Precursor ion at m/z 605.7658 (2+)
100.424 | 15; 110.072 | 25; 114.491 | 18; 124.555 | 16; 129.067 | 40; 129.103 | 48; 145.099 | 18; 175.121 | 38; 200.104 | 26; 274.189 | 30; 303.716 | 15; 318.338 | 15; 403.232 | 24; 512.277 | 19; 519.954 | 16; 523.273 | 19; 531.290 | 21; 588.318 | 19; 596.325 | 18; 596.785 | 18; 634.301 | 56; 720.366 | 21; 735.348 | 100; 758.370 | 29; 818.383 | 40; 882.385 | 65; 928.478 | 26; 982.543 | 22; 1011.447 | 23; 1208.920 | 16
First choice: AGAEM[+15.9949]TCQEVR - 99%
Mods: oxidation on M5; Formula: C46H79N15O19S2; Precursor mass error: +4.3 ppm; Backbone bonds with an ion: 9 of 10; Neutral mass: 1209.517 Da; Order not fixed by the main ion series: A1-G2
Fragment matches: b2 (129.067), y1 (175.121), b3 (200.104), y2 (274.189), y3 (403.232), y4 (531.290), y5 (634.301), y6 (735.348), y7-CH4SO (818.383), y7 (882.385)

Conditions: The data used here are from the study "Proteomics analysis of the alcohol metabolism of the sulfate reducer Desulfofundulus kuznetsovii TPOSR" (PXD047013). The sample is from Desulfofundulus sp. TPOSR. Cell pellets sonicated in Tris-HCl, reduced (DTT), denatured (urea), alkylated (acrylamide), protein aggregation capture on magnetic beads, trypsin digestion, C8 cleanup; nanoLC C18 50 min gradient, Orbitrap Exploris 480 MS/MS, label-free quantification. Experimental condition: strain: TPOSR (DSM 110707); genome: GCF_011393055.1; material: cells; treatment: lactate (20 mM) as electron donor; time: mid-exponential phase. Cleavage enzyme: trypsin. Spectra were acquired by HCD fragmentation; the instrument was Orbitrap Exploris 480.